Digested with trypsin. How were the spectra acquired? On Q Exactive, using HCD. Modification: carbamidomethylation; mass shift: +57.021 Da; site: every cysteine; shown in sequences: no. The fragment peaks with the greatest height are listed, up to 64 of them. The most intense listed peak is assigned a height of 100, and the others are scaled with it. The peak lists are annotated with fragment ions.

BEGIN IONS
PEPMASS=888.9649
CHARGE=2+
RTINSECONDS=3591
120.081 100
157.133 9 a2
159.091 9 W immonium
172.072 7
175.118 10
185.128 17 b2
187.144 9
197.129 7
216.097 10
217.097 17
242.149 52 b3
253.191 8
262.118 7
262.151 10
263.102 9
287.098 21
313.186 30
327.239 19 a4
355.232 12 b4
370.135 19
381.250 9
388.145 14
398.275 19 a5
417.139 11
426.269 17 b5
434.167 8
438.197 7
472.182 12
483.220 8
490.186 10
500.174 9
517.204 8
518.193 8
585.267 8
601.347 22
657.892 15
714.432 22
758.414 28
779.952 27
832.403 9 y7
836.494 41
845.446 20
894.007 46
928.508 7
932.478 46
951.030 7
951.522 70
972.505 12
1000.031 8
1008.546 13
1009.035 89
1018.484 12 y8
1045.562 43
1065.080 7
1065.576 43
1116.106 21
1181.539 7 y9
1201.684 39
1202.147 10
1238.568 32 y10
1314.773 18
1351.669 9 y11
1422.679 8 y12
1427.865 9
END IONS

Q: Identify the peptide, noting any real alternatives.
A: LAGLAIGYWNDLDEVK (confident)

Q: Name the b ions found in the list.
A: b2, b3, b4 and b5.

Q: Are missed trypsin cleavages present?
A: Missed sites: 0.